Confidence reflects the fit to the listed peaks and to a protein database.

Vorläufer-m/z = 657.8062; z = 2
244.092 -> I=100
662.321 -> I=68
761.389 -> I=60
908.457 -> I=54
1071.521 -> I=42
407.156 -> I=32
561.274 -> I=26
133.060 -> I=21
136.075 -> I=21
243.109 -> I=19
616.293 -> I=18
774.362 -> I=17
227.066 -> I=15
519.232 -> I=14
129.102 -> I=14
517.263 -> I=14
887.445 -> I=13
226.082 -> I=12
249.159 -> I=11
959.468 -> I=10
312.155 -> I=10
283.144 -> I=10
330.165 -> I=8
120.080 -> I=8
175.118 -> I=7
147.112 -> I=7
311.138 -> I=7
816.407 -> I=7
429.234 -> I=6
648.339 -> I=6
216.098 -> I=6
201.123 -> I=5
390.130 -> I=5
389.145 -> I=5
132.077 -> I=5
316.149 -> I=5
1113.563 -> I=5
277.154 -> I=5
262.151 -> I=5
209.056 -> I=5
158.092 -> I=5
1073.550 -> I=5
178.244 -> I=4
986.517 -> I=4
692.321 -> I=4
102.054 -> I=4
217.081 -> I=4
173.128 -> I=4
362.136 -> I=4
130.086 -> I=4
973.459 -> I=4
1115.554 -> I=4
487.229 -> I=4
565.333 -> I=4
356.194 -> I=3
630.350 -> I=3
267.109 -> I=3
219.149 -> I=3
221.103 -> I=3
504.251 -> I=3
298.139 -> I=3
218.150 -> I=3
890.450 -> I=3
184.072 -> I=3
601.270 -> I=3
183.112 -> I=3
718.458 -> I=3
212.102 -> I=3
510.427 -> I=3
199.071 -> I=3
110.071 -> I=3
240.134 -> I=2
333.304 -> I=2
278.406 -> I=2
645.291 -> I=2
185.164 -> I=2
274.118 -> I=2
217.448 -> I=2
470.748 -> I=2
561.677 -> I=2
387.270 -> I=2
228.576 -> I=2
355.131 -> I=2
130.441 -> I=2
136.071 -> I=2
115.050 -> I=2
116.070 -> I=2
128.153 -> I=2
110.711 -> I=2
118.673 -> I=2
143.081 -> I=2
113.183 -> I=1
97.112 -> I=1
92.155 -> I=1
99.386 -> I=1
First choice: DQYFVTGNQSR (prob. 99%)
Mods: none; Chemical formula: C56H83N17O20; Theoretical neutral mass: 1313.6000 Da; Precursor mass error: -1.7 ppm; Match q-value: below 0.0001; Residues whose order the peaks leave open: D1-Q2, N8-Q9
Assignments: {"Imm-F": 120.080, "Imm-Y": 136.075, "y1-NH3": 158.092, "y1": 175.118, "a2": 216.098, "b2-H2O": 226.082, "b2-NH3": 227.066, "internal-NQ": 243.109, "b2": 244.092, "y2": 262.151, "internal-YF-CO": 283.144, "internal-YF": 311.138, "b3-H2O": 389.145, "b3-NH3": 390.130, "b3": 407.156, "y4-NH3": 487.229, "y4": 504.251, "y5": 561.274, "y6-NH3": 645.291, "y6": 662.321, "y7": 761.389, "y8-H2O": 890.450, "y8": 908.457, "y9": 1071.521}
Likely also present: ISEVLGTPDEQK, 2+, precursor 658.34. Ions: y1 147.112, b2 201.123, b3 330.165, b4 429.234, y5 616.293, y7 774.362, y8 887.445, y9 986.517, y10 1115.554

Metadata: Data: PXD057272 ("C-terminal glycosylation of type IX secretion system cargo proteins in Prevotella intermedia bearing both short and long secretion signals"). Sample: Prevotella intermedia ATCC 25611 = DSM 20706. Enzyme used for proteolysis: trypsin. Source instrument: Orbitrap Fusion Lumos.